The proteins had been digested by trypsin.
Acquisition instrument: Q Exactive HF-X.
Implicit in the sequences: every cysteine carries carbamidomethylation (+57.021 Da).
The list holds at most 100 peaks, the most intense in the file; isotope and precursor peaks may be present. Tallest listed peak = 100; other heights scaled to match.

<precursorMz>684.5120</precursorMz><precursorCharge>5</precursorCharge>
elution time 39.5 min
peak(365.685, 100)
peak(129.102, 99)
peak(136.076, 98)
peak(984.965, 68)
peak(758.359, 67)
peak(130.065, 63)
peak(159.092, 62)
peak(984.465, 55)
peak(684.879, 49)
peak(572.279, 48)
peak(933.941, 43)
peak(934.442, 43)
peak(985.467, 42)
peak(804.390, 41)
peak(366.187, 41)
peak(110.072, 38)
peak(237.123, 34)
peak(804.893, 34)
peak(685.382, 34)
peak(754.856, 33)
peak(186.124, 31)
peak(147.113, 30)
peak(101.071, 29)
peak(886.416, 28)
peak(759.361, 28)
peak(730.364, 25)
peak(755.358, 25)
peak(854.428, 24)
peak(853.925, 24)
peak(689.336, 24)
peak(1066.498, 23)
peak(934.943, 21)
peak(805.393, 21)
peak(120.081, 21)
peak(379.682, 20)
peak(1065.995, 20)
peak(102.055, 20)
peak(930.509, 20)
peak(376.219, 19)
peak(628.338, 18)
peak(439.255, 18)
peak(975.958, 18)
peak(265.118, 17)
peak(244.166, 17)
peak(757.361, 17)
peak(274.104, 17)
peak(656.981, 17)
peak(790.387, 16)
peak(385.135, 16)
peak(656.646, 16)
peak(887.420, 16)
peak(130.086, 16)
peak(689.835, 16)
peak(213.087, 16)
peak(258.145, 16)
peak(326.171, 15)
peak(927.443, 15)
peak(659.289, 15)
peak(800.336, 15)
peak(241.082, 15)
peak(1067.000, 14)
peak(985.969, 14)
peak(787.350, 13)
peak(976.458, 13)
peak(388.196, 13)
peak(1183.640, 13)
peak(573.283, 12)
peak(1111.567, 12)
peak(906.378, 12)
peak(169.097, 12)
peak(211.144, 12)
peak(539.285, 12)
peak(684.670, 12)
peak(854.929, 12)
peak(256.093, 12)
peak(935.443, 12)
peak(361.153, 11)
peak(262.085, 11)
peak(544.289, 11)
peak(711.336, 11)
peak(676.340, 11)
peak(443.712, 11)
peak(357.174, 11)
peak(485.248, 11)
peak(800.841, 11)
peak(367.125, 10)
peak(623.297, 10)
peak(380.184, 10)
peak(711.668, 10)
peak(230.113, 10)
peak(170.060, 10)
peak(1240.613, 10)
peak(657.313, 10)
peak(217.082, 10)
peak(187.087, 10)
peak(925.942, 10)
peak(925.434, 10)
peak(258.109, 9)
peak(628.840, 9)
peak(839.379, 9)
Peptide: VDRNSWQEGDTYTCVVMHEALHNHYTQK
Match probability: 99%
Modified residues: only the fixed ones; Chemical formula: C146H216N44O48S2; Calculated monoisotopic mass: 3417.5255 Da; Matched intensity: 70%; Bond coverage: 19 of 27; Order not shown by the fragments: V1-N4, E8-T11, A20-L21, T26-Q27
Marked peaks: 101.071 [imm(Q)] | 102.055 [imm(E)] | 110.072 [imm(H)] | 129.102 [y1-H2O] | 130.086 [y1-NH3] | 136.076 [imm(Y)] | 147.113 [y1] | 159.092 [imm(W)] | 217.082 [internal DT] | 230.113 [internal TQ] | 237.123 [internal TY-CO] | 256.093 [internal GDT-H2O] | 258.109 [internal QE] | 258.145 [y2-NH3] | 262.085 [internal TC] | 265.118 [internal TY] | 274.104 [internal GDT] | 361.153 [internal TCV] | 376.219 [y3] | 379.682 [b6++] | 380.184 [b6++ iso1] | 443.712 [b7++] | 485.248 [b4] | 539.285 [y4] | 572.279 [b5] | 573.283 [b5 iso1] | 656.646 [y16+++] | 656.981 [y16+++ iso1] | 657.313 [y16+++ iso2] | 676.340 [y5] | 689.336 [y11++] | 689.835 [y11++ iso1] | 730.364 [a6] | 754.856 [y12++] | 755.358 [y12++ iso1] | 758.359 [b6] | 759.361 [b6 iso1] | 790.387 [y6] | 804.390 [y13++] | 804.893 [y13++ iso1] | 805.393 [y13++ iso2] | 853.925 [y14++] | 854.428 [y14++ iso1] | 854.929 [y14++ iso2] | 886.416 [b7] | 887.420 [b7 iso1] | 906.378 [b15++] | 925.434 [y15-NH3++] | 925.942 [y15-NH3++ iso1] | 927.443 [y7] | 933.941 [y15++] | 934.442 [y15++ iso1] | 934.943 [y15++ iso2] | 935.443 [y15++ iso3] | 975.958 [y16-NH3++] | 976.458 [y16-NH3++ iso1] | 984.465 [y16++] | 984.965 [y16++ iso1] | 985.467 [y16++ iso2] | 985.969 [y16++ iso3] | 1065.995 [y17++] | 1066.498 [y17++ iso1] | 1067.000 [y17++ iso2] | 1111.567 [y9] | 1240.613 [y10]